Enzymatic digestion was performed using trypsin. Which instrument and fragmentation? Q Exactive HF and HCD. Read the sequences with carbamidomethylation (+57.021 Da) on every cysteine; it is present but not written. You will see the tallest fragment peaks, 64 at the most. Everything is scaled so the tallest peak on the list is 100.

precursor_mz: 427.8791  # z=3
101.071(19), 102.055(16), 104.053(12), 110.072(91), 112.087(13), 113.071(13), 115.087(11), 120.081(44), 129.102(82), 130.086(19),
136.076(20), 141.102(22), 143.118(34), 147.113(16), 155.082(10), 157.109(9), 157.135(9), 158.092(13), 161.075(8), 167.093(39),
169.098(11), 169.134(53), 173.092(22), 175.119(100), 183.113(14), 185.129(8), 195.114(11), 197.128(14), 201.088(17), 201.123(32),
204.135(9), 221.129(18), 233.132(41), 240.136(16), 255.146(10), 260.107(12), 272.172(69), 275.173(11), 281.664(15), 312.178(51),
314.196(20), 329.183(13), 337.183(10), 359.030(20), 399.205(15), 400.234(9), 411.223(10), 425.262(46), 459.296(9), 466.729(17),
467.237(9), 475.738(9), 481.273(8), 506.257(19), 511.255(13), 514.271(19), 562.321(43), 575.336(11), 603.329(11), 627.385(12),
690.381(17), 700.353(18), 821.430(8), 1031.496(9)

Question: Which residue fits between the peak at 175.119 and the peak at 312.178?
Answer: Spacing 137.059 -> histidine (H), residue mass 137.059.

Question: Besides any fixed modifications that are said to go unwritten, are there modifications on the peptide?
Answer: Yes. On the peptide: oxidation on M1.

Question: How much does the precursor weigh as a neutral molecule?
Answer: In daltons, 1280.615, from (m/z − 1.00728) × 3.

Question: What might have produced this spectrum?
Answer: M[+15.9949]LAEMQHLHR
Probability correct: 0.99
Next best: none in contention

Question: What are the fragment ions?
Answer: 101.071 immonium Q; 102.055 immonium E; 104.053 immonium M; 110.072 immonium H; 112.087 immonium R-NH3; 157.109 y1-H2O; 158.092 y1-NH3; 175.119 y1; 197.128 b2-CH4SO; 233.132 a2; 281.664 y4 2+; 312.178 y2; 337.183 y5-NH3 2+; 425.262 y3; 466.729 y7-H2O 2+; 475.738 y7 2+; 511.255 y8 2+; 562.321 y4; 690.381 y5

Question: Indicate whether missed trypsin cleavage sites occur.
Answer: No site was missed.

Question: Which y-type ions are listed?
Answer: y1, y2, y3, y4, y5, y7 and y8.

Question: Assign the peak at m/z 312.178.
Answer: That peak, m/z 312.178, is y2: the last 2 residues (HR), charge 1+.